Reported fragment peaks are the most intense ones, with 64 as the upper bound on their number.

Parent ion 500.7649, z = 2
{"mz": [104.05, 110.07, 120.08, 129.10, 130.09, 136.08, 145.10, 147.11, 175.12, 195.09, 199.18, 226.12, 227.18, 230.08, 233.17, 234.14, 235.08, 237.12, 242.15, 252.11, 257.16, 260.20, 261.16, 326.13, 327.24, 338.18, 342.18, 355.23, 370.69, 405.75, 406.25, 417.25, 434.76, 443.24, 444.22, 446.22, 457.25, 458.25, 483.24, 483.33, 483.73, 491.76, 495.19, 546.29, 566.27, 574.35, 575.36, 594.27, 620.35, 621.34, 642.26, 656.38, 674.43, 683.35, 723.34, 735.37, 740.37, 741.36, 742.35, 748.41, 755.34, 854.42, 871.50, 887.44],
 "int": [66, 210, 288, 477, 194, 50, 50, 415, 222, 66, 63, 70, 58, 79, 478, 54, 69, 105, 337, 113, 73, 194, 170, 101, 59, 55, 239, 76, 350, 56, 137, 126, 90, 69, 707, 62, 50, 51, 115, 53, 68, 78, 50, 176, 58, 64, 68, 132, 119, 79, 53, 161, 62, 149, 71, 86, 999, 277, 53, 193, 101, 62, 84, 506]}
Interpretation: IFGHENGVK - near certain, 99%
Mass error: +1.5 ppm
Bond coverage: 7 of 8
Taxon: Cellulophaga lytica
Order taken from the database: N6-G7
Assigned peaks: {"147.11": "y1", "417.25": "y4", "546.29": "y5", "683.35": "y6", "342.18": "y6^2+", "740.37": "y7", "370.69": "y7^2+", "887.44": "y8", "444.22": "y8^2+", "261.16": "b2", "755.34": "b7", "854.42": "b8", "129.10": "y1-H2O", "130.09": "y1-NH3", "723.34": "y7-NH3", "566.27": "b5-H2O", "233.17": "a2", "491.76": "precursor-H2O^2+", "195.09": "int(GH)", "110.07": "Imm-H", "120.08": "Imm-F"}

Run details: The study's record names Cellulophaga lytica and Pseudosulfitobacter pseudonitzschiae. The sample: material: cells from agar colonies; medium: RMAR agar (1.2% agar). Digestion: trypsin. Mass spectrometer: Orbitrap Exploris 480. Fragmentation method: HCD.